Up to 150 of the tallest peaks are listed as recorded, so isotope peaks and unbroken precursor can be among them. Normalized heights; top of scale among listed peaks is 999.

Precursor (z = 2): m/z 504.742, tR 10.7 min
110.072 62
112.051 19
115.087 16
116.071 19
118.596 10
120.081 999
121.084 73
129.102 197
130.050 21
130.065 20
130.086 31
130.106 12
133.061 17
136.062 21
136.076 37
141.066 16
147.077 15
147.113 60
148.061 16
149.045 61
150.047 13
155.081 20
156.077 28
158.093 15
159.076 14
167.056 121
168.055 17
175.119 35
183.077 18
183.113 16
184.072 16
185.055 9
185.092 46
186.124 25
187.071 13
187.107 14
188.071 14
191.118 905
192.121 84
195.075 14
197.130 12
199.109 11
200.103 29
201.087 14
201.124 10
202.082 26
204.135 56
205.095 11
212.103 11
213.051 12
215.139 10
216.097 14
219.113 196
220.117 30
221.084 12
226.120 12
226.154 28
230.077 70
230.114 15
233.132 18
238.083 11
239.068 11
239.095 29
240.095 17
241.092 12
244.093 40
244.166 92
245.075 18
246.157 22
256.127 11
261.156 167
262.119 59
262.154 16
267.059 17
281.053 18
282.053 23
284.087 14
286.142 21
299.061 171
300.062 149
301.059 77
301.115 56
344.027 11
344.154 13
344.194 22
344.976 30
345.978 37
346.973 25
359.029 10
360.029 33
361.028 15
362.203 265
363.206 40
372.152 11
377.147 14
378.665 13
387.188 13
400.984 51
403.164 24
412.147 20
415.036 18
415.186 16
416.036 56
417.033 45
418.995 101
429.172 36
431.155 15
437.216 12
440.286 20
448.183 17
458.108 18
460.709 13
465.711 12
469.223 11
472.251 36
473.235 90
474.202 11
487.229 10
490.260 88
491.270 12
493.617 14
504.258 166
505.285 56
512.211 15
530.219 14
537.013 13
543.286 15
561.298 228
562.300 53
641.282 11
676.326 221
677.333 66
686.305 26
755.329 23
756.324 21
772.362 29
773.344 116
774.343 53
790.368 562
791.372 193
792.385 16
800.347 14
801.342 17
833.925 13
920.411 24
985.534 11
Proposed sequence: AFNDAQTGGK
Conf.: secure, 99%
Also possible: none close
Molecular formula: C42H65N13O16
Calculated mass: 1007.4672 Da
Assigned peaks: immonium F (120.081), immonium F 13C (121.084), y1-H2O (129.102), y1-NH3 (130.086), internal TG-H2O (141.066), y1 (147.113), internal TG (159.076), y2-H2O (186.124), internal DA (187.071), y2-NH3 (187.107), a2 (191.118), a2 13C (192.121), internal AQ (200.103), internal ND-CO (202.082), y2 (204.135), internal QT-H2O (212.103), internal TGG (216.097), b2 (219.113), b2 13C (220.117), internal ND (230.077), internal QT (230.114), y3 (261.156), internal FN (262.119), internal NDA (301.115), internal QTGG (344.154), y4-H2O (344.194), y4 (362.203), y4 13C (363.206), internal FND (377.147), internal NDAQ (429.172), b4-NH3 (431.155), b4 (448.183), y9-NH3^2 (460.709), y9^2 (469.223), y5-H2O (472.251), y5-NH3 (473.235), y5 (490.260), y6-H2O (543.286), y6 (561.298), y6 13C (562.300), y7 (676.326), y7 13C (677.333), y8-H2O (772.362), y8-NH3 (773.344), y8-NH3 13C (774.343), y8 (790.368), y8 13C (791.372), y9-NH3 (920.411)

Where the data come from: The digest was prepared with trypsin. Peptides were fragmented with HCD and the spectra were recorded on Q Exactive.